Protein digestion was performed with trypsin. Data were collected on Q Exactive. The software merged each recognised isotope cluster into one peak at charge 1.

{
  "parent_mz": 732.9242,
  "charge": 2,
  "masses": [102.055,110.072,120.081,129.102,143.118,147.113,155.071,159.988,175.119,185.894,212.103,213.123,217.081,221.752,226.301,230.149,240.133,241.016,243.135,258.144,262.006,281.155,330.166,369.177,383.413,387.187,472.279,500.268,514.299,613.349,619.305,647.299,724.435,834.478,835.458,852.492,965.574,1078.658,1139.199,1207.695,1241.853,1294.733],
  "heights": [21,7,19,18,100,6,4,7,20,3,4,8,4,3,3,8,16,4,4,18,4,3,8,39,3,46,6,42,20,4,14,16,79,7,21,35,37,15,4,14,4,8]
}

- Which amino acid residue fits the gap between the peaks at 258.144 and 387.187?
  Delta = 129.043; match: glutamate (E) (residue mass 129.043).

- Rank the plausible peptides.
  (+57.02)-LSELIQPLPLER
Match confidence: 90%

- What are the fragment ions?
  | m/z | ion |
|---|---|
| 102.055 | E immonium |
| 143.118 | a1 |
| 175.119 | y1 |
| 217.081 | SE internal |
| 230.149 | a2 |
| 240.133 | b2-H2O |
| 243.135 | EL internal |
| 258.144 | b2 |
| 330.166 | SEL internal |
| 369.177 | b3-H2O |
| 387.187 | b3 |
| 472.279 | a4 |
| 500.268 | b4 |
| 514.299 | y4 |
| 613.349 | b5 |
| 724.435 | y6 |
| 834.478 | y7-H2O |
| 835.458 | y7-NH3 |
| 852.492 | y7 |
| 965.574 | y8 |
| 1078.658 | y9 |
| 1207.695 | y10 |
| 1294.733 | y11 |

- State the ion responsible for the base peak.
  The annotation at m/z 143.118 is a1, which stands for the first residue (L), charge 1+, minus CO.

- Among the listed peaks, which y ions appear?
  y1, y4, y6, y7, y8, y9, y10 and y11.

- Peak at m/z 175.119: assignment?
  m/z 175.119: y1, the last residue (R), charge 1+.

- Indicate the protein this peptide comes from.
  Kallikrein-6 (KLK6, Q92876), residues 118 to 129.